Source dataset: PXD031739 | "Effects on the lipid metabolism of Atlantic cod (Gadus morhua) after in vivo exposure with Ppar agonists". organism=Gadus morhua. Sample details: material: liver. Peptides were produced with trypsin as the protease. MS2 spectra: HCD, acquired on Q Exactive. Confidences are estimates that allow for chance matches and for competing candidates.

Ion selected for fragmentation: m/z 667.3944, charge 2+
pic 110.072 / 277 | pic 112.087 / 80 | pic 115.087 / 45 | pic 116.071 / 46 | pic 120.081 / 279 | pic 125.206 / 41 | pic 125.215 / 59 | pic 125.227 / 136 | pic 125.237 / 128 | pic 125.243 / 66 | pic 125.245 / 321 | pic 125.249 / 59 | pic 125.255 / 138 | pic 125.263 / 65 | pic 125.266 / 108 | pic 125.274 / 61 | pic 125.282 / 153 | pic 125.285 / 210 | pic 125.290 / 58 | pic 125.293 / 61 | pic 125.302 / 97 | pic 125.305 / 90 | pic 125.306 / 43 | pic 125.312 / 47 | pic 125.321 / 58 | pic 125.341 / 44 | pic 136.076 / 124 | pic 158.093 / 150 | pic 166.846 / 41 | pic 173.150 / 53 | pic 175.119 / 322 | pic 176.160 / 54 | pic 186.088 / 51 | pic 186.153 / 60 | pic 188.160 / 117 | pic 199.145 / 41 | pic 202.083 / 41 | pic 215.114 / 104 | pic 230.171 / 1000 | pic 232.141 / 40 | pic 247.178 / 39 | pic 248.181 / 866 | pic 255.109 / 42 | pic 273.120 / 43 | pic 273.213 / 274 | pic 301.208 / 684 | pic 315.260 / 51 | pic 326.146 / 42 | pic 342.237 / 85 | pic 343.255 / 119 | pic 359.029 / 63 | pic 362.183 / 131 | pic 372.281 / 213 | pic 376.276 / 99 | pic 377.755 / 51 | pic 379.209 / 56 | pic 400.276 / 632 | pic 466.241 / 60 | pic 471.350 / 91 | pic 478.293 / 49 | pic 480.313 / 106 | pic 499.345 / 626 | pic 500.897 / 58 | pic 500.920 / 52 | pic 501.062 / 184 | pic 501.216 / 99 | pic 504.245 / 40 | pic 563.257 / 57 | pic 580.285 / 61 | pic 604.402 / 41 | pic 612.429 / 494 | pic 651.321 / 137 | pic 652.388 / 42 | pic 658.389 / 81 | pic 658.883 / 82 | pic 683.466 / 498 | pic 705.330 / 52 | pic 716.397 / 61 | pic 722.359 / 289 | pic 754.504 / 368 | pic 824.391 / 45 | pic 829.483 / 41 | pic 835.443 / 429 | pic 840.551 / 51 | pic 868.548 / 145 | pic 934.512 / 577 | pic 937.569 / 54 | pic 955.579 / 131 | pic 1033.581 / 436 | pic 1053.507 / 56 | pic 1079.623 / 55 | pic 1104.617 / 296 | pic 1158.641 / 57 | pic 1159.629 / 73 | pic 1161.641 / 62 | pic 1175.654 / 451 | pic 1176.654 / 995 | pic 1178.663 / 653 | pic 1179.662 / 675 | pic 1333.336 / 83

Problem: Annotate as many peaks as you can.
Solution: 230.171 tag ion | 301.208 b1 | 400.276 b2 | 499.345 b3 | 934.512 y9 | 683.466 b5 | 612.429 b4 | 1033.581 y10 | 835.443 y8 | 754.504 b6 | 175.119 y1 | 722.359 y7 | 120.081 imm F | 273.213 a1 | 372.281 a2 | 158.093 y1-NH3 | 868.548 b7 | 651.321 y6 | 955.579 b8 | 362.183 y3-NH3 | 215.114 y2-NH3 | 471.350 a3 | 658.883 parent-NH3++ | 658.389 parent-H2O++ | 112.087 imm R-NH3 | 580.285 y5 | 466.241 y4 | 563.257 y5-NH3 | 379.209 y3 | 937.569 b8-H2O | 705.330 y7-NH3 | 840.551 a7 | 186.088 AN internal | 273.120 ANS internal | 255.109 ANS-H2O internal | 202.083 NS internal | 199.145 VV internal | 232.141 y2

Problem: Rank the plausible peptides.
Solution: (+229.16)-AVVLAANSFGR
ID confidence: 99%
Also possible: none

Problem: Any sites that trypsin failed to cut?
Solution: None present.